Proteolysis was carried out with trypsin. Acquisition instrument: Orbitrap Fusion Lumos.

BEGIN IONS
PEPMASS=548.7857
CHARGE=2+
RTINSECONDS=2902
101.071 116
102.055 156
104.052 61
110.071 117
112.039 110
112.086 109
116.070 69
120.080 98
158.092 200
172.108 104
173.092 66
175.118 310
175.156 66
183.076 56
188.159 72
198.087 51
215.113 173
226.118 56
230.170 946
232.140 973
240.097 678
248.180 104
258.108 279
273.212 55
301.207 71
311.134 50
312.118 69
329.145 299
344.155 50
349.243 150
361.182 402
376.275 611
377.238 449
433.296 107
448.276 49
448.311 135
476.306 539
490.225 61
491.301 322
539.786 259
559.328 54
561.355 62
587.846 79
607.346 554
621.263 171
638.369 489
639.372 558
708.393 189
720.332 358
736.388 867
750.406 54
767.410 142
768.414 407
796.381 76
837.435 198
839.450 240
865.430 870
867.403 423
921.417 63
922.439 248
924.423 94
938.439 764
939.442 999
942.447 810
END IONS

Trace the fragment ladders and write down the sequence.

The uncharged mass of the precursor at m/z 548.7857 (2+) is 1095.557 Da.

Beginning at water plus a proton (19.018), read the y ions from the C-terminus:
y1 175.118: +156.100 = R
y2 232.140: +57.022 = G
y3 361.182: +129.042 = E
y4 490.225: +129.043 = E
y5 621.263: +131.038 = M
y6 720.332: +99.069 = V
MH+ minus the last y ion: 376.23 = F with the terminal +229.16

In the b series, reading runs from the N-terminus and begins at a proton (1.007):
b1 377.238: +376.231 = F with the terminal +229.16
b2 476.306: +99.068 = V
b3 607.346: +131.040 = M
b4 736.388: +129.042 = E
b5 865.430: +129.042 = E
Between the last b ion and the whole peptide (MH+ - H2O): 213.12 = a gap that could be G + R, or N + V

Spectrum assigned to (+229.16)-FVMEEGR (calc. 1095.559 Da).

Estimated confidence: 99%
Assigned peaks: 175.118: y1; 232.140: y2; 361.182: y3; 490.225: y4; 621.263: y5; 311.134: y5++; 720.332: y6; 377.238: b1; 476.306: b2; 607.346: b3; 736.388: b4; 865.430: b5; 158.092: y1-NH3; 215.113: y2-NH3; 344.155: y3-NH3; 349.243: a1; 448.311: a2; 708.393: a4; 837.435: a5; 102.055: immonium E; 104.052: immonium M; 112.086: immonium R-NH3; 120.080: immonium F; 230.170: intact tag